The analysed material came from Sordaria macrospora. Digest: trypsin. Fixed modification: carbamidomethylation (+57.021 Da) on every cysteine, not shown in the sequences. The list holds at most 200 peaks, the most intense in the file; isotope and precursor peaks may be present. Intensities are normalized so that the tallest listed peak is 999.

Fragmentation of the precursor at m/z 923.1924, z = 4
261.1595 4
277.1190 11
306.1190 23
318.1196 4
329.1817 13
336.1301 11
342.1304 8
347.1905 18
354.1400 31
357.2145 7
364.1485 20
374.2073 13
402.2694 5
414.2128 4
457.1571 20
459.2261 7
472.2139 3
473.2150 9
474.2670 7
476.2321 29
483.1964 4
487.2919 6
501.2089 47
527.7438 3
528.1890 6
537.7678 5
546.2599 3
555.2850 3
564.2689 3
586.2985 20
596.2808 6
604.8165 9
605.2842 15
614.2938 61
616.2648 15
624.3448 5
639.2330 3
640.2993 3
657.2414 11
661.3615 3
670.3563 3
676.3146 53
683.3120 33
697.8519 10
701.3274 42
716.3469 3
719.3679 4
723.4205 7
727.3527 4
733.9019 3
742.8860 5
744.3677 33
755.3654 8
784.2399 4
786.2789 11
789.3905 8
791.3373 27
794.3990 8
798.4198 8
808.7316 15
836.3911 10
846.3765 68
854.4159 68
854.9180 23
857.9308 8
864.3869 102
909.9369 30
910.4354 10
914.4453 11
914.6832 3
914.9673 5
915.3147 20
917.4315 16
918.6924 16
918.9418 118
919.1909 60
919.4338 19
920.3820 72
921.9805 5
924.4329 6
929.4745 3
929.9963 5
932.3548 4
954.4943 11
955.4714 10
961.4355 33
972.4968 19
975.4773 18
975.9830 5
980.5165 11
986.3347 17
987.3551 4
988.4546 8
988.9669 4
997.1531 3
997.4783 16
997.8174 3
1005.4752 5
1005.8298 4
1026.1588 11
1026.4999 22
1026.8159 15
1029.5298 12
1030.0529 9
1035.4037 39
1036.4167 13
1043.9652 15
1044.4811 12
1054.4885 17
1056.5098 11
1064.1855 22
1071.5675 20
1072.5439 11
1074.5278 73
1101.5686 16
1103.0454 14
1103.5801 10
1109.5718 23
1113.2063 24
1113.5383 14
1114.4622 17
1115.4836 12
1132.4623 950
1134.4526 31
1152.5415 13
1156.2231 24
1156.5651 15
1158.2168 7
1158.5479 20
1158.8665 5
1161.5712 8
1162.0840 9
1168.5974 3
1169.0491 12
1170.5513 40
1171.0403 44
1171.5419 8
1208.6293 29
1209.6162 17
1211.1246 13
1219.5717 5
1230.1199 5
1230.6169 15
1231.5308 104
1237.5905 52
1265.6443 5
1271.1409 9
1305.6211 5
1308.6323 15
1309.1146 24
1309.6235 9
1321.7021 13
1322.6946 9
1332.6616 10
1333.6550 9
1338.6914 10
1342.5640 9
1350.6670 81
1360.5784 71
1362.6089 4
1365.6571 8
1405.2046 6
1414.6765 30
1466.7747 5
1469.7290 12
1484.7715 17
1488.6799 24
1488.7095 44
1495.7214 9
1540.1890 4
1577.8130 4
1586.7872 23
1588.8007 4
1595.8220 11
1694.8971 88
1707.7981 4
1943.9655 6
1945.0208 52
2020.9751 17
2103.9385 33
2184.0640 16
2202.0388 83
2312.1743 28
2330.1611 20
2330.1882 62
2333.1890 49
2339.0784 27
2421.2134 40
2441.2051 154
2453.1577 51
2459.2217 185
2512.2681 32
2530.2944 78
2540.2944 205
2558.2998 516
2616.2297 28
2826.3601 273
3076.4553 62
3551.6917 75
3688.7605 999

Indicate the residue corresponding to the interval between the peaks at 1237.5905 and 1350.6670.
Difference 113.0765, in line with leucine or isoleucine (L/I) (residue mass 113.0841).

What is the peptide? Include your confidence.
HSEFISYPIYLHVQKETEKEVPDEDAEEEAK, 0.99

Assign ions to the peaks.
[(261.1595, "internal FI"), (277.1190, "internal EF"), (329.1817, "y3-H2O"), (336.1301, "b3-H2O"), (342.1304, "internal PDE"), (347.1905, "y3"), (354.1400, "b3"), (357.2145, "internal KEV"), (364.1485, "internal SEF"), (374.2073, "internal YPI"), (414.2128, "internal YLH"), (457.1571, "internal PDED"), (472.2139, "b8-H2O++"), (473.2150, "a4"), (476.2321, "y4"), (483.1964, "b4-H2O"), (487.2919, "internal PIYL"), (501.2089, "b4"), (528.1890, "internal PDEDA"), (537.7678, "b9++"), (586.2985, "a5"), (596.2808, "b5-H2O"), (605.2842, "y5"), (614.2938, "b5"), (616.2648, "y11++"), (624.3448, "internal PIYLH"), (676.3146, "y6"), (683.3120, "b6-H2O"), (701.3274, "b6"), (723.4205, "internal PIYLHV"), (744.3677, "b12++"), (791.3373, "y7"), (836.3911, "a7"), (846.3765, "b7-H2O"), (857.9308, "b14++"), (864.3869, "b7"), (918.6924, "parent-H2O++++"), (918.9418, "parent-NH3++++"), (919.1909, "parent-NH3++++ isotope"), (919.4338, "parent-NH3++++ 2nd isotope"), (920.3820, "y8"), (961.4355, "b8"), (988.4546, "y17++"), (997.1531, "y25+++"), (1005.4752, "b25+++"), (1026.1588, "y26+++"), (1026.4999, "y26+++ isotope"), (1035.4037, "y9"), (1043.9652, "y18-NH3++"), (1056.5098, "b9-H2O"), (1074.5278, "b9"), (1101.5686, "b18++"), (1114.4622, "y10-H2O"), (1132.4623, "y10"), (1158.2168, "b29+++"), (1158.5479, "b29+++ isotope"), (1170.5513, "y20++"), (1219.5717, "b10-H2O"), (1230.1199, "b20++"), (1231.5308, "y11"), (1237.5905, "b10"), (1271.1409, "b21-NH3++"), (1308.6323, "y22++"), (1332.6616, "b11-H2O"), (1333.6550, "b11-H2O isotope"), (1342.5640, "y12-H2O"), (1350.6670, "b11"), (1360.5784, "y12"), (1469.7290, "b12-H2O"), (1488.6799, "y13"), (1586.7872, "b13"), (2103.9385, "y18"), (2184.0640, "b18-H2O"), (2312.1743, "b19-H2O"), (2330.1882, "b19"), (2441.2051, "b20-H2O"), (2453.1577, "y21"), (2459.2217, "b20"), (2530.2944, "a21"), (2540.2944, "b21-H2O"), (2558.2998, "b21"), (2616.2297, "y22"), (2826.3601, "y24"), (3076.4553, "y26")]

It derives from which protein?
Histidine kinase/HSP90-like ATPase domain-containing protein (SMACR_04445, A0A8S8ZWW4), residues 198 to 228.

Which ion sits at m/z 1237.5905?
m/z 1237.5905 = b10; the first 10 residues (HSEFISYPIY), charge 1+.

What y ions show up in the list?
y3, y4, y5, y6, y7, y8, y9, y10, y11, y12, y13, y17, y18, y20, y21, y22, y24, y25 and y26.

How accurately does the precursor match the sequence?
Against the calculated m/z of 923.1928, the error is -0.4 ppm.